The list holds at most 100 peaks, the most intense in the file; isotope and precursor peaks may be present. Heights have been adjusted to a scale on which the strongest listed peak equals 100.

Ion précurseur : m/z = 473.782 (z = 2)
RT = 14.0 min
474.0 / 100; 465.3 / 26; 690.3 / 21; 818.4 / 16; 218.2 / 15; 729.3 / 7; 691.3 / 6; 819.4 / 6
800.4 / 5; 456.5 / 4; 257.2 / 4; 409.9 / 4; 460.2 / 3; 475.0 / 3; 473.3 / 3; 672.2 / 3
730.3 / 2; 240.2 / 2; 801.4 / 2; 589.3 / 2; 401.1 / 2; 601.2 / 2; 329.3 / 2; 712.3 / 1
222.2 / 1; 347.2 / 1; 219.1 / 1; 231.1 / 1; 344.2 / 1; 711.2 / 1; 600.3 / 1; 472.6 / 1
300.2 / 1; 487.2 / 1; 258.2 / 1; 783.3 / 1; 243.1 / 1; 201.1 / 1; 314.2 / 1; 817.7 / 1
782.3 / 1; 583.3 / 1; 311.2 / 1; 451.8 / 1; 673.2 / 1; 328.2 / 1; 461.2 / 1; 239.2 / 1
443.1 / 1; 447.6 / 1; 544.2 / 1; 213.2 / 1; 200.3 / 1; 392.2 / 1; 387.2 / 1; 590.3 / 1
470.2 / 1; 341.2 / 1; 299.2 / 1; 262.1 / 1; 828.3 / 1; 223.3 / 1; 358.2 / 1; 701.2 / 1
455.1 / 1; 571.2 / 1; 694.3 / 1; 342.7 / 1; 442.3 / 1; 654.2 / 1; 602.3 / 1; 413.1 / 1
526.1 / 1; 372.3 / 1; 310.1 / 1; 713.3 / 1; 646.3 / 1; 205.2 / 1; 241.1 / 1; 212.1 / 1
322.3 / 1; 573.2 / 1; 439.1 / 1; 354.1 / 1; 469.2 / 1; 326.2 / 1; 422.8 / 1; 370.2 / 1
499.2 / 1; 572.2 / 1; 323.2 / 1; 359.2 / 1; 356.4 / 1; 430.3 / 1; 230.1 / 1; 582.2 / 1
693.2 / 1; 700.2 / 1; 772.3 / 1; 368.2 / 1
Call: KKTELEAK (99%)
Molecular formula: C41H75N11O14
Calculated monoisotopic mass: 945.5495 Da
Share of listed intensity explained: 37%
Source protein: Septum site-determining protein DivIVA (divIVA, P71021)
Organism: Bacillus subtilis
Precursor neutral mass: 945.549 Da
Order taken from the database: none
Peaks accounted for:
- y2-NH3, 201.1
- y2, 218.2
- b2-H2O, 239.2
- b2-NH3, 240.2
- b2, 257.2
- y3, 347.2
- y7++, 409.9
- y4, 460.2
- y4 13C, 461.2
- b4-NH3, 470.2
- b4, 487.2
- b5-NH3, 583.3
- y5, 589.3
- y5 13C, 590.3
- b5, 600.3
- y6-H2O, 672.2
- y6-H2O 13C, 673.2
- y6, 690.3
- y6 13C, 691.3
- b6-NH3, 712.3
- b6-NH3 13C, 713.3
- b6, 729.3
- b6 13C, 730.3
- b7-NH3, 783.3
- b7, 800.4
- y7, 818.4
- y7 13C, 819.4

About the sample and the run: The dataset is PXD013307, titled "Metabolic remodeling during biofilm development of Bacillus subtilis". The sample is from Bacillus subtilis subsp. subtilis NCIB 3610 = ATCC 6051 = DSM 10. enzyme=trypsin. Peptides were fragmented with HCD. Expect fragment mass errors of up to 0.5 m/z.